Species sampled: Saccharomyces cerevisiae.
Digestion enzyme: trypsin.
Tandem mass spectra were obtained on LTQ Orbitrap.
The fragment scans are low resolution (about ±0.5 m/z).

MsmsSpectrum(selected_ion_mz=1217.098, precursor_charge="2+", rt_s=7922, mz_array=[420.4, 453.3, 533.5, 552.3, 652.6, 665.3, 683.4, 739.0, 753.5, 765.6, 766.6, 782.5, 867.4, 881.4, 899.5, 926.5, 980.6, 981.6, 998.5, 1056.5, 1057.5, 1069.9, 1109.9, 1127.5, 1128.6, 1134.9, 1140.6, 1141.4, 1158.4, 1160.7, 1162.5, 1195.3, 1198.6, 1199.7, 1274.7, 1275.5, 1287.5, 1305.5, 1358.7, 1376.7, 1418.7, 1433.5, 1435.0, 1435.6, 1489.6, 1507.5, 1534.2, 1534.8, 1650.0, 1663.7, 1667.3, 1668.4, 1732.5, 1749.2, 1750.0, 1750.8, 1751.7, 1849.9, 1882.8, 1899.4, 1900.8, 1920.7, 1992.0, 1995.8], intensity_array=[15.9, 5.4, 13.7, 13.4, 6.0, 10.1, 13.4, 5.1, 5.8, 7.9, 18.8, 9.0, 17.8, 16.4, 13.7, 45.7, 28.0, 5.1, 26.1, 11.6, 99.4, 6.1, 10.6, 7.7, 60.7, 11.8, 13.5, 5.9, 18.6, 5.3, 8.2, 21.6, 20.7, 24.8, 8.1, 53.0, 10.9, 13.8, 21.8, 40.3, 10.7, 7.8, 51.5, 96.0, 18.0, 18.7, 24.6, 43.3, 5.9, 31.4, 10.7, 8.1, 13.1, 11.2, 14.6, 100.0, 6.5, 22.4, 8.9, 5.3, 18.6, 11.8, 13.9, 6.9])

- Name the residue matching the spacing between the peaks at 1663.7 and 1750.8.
  Observed difference: 87.1. Matching residue: serine (S). Residue mass: 87.0.

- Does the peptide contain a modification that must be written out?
  Yes, the peptide bears carbamidomethylation on C11, carbamidomethylation on C15 and a heavy SILAC label on K22.

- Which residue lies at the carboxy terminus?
  Lysine, written K.

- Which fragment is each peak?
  [(652.6, "y6"), (665.3, "b7-H2O"), (683.4, "b7"), (753.5, "b8-NH3"), (766.6, "y7"), (881.4, "b9-H2O"), (899.5, "b9"), (926.5, "y8"), (980.6, "b10-H2O"), (998.5, "b10"), (1057.5, "y9"), (1109.9, "y20^2"), (1128.6, "y10"), (1140.6, "b11-H2O"), (1158.4, "b11"), (1160.7, "y21^2"), (1275.5, "y11"), (1305.5, "b12"), (1358.7, "b13-H2O"), (1376.7, "b13"), (1418.7, "y12-NH3"), (1435.6, "y12"), (1489.6, "b14-H2O"), (1534.8, "y13"), (1663.7, "y14"), (1750.8, "y15"), (1751.7, "y15 M+1"), (1849.9, "y16"), (1992.0, "y18")]

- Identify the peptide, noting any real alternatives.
  ITVQAAVSEVC[Carbamidomethyl]FAMC[Carbamidomethyl]NLIDSAK[Label:13C(6)]
Est. probability: 99%